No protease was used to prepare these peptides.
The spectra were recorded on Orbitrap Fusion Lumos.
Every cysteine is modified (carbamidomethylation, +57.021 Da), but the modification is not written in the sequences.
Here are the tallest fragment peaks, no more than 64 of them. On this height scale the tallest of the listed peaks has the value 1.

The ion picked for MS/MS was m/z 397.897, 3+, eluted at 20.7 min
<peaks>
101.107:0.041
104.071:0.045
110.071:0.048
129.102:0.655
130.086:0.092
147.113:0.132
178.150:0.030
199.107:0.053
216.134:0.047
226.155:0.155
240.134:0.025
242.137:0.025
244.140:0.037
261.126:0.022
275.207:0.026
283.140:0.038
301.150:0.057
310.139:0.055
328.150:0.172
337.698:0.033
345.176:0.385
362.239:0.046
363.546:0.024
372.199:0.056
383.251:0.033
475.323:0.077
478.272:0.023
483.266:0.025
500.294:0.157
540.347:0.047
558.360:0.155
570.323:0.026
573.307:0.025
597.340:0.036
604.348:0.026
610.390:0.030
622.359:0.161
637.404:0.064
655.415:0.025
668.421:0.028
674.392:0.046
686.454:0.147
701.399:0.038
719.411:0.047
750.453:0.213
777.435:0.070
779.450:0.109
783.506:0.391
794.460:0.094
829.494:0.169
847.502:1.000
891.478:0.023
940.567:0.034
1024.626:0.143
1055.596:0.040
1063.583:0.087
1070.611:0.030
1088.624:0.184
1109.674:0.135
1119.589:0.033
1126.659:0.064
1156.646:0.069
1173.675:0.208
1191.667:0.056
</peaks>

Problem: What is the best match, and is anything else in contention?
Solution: KTDPKM[Oxidation]LSKK (prob. 99%)

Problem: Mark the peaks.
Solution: 101.107 [a1] | 129.102 [y1-H2O] | 130.086 [y1-NH3] | 147.113 [y1] | 275.207 [y2] | 328.150 [b3-NH3] | 345.176 [b3] | 362.239 [y3] | 475.323 [y4] | 558.360 [y5-CH4SO] | 570.323 [b5] | 573.307 [internal-PKM[Oxidation]LS] | 604.348 [y5-H2O] | 622.359 [y5] | 686.454 [y6-CH4SO] | 701.399 [internal-PKM[Oxidation]LSK] | 750.453 [y6] | 783.506 [y7-CH4SO] | 829.494 [y7-H2O] | 847.502 [y7] | 1063.583 [y9] | 1191.667 [p]

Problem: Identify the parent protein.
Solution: Origin recognition complex subunit 3 (ORC3, Q9UBD5), residues 194 to 203.